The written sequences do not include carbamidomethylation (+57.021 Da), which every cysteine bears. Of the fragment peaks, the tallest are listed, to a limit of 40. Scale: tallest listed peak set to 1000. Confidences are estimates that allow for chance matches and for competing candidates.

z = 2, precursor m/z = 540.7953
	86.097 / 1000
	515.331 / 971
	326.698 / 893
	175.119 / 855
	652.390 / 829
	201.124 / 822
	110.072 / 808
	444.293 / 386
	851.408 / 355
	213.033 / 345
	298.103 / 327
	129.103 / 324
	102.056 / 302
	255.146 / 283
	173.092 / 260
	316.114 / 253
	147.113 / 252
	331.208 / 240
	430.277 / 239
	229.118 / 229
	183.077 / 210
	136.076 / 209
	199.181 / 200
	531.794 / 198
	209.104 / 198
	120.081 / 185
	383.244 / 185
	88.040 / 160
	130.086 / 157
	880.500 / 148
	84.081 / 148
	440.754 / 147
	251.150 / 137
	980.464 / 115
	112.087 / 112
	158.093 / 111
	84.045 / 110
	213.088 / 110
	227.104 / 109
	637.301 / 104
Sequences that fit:
  EADIHALGVR	99%
Formula: C46H77N15O15
Precursor mass error: +3.4 ppm
Bond coverage: 7 of 9
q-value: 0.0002
From protein: Myosin-1 (myo-1, P02567)
Taxon: Caenorhabditis elegans
Observed mass: 1079.576 Da
Residues the ladder does not order: E1-A2, G8-V9
Explained peaks: 175.119 = y1; 331.208 = y3; 444.293 = y4; 515.331 = y5; 652.390 = y6; 326.698 = y6++; 383.244 = y7++; 880.500 = y8; 440.754 = y8++; 316.114 = b3; 637.301 = b6; 158.093 = y1-NH3; 183.077 = b2-H2O; 298.103 = b3-H2O; 102.056 = a1; 173.092 = a2; 531.794 = p-H2O++; 201.124 = internal DI-CO; 209.104 = internal HA; 229.118 = internal DI; 251.150 = internal IH; 84.045 = immonium E-H2O; 86.097 = immonium L/I; 88.040 = immonium D; 110.072 = immonium H; 112.087 = immonium R-NH3

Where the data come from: Species listed for the study: Caenorhabditis elegans and Homo sapiens. Proteins were cut into peptides with trypsin. Acquired on Q Exactive HF with HCD.